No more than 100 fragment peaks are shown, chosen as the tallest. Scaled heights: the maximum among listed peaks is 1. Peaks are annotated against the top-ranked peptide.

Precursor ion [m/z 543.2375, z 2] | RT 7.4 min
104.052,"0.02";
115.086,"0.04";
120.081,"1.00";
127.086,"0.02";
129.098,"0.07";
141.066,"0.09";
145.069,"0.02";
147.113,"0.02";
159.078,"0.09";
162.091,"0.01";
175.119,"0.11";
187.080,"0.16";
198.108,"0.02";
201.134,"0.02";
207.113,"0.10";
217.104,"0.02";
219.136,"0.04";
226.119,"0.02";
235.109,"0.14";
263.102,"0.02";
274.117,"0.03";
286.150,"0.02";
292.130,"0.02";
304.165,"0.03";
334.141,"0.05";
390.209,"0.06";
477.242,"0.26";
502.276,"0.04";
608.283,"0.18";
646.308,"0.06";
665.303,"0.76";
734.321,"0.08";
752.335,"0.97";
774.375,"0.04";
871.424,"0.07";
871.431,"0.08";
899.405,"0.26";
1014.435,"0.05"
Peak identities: 104.052 (immonium M), 120.081 (immonium F), 159.078 (a2), 175.119 (y1), 207.113 (internal FS-CO), 235.109 (internal FS), 263.102 (internal DF), 274.117 (internal FSG-H2O), 286.150 (y2-NH3), 292.130 (internal FSG), 334.141 (b3), 390.209 (y3), 477.242 (y4), 608.283 (y5), 665.303 (y6), 734.321 (y7-H2O), 752.335 (y7), 899.405 (y8), 1014.435 (y9)
First choice: ADFSGMSSQR (prob. 0.99)
PTMs: none
Calculated monoisotopic mass: 1084.4608 Da
Explained intensity: 83%
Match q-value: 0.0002
Stretches of unproven order: S8-Q9

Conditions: Proteolytic enzyme: trypsin.